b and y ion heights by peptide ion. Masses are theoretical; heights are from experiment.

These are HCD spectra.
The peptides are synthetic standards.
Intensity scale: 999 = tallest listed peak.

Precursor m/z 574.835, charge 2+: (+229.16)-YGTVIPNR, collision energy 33
175.119	999	y1
289.162	32	y2
386.215	410	y3
393.234	368	b1
450.255	95	b2
499.299	95	y4
551.303	242	b3
598.367	74	y5
650.371	620	b4
699.415	42	y6
756.436	263	y7
763.455	652	b5
974.551	126	b7

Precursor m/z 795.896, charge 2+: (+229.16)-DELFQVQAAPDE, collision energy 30
263.087	120	y2
360.140	999	y3
431.177	120	y4
474.240	30	b2
587.324	90	b3
734.392	120	b4
862.451	320	b5
961.519	250	b6
1089.578	190	b7
1160.615	250	b8
1231.652	500	b9

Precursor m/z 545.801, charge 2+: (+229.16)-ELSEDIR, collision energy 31
175.119	80	y1
288.203	999	y2
359.213	40	b1
403.230	10	y3
472.297	30	b2
559.329	10	b3
688.371	40	b4
732.389	30	y6
803.398	969	b5
916.482	30	b6

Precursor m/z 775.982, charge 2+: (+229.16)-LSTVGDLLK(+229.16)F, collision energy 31
343.254	729	b1
430.286	320	b2
523.344	460	y2
531.334	300	b3
630.402	360	b4
636.428	230	y3
693.442	859	b9++
749.512	819	y4
802.451	999	b6
915.535	220	b7
921.561	470	y6
1020.629	200	y7
1028.619	200	b8
1121.677	150	y8
1208.709	370	y9

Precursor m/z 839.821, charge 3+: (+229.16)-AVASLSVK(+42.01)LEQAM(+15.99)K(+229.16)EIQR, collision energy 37
175.119	769	y1
301.207	999	b1
303.178	260	y2
400.276	779	b2
416.262	430	y3
451.785	190	y5++
471.313	539	b3
514.321	300	b8++
545.304	210	y4
558.345	599	b4
570.863	140	b9++
624.850	220	y8++
671.429	519	b5
758.461	929	b6
857.529	470	b7
902.562	150	y5
1027.635	739	b8
1059.593	140	y16++
1140.719	390	b9
1172.172	200	b17++
1269.762	170	b10

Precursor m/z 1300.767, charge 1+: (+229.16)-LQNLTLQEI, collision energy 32
132.102	20	y1
343.254	340	b1
471.313	490	b2
585.356	709	b3
698.440	799	b4
799.488	999	b5
912.572	599	b6
1040.630	470	b7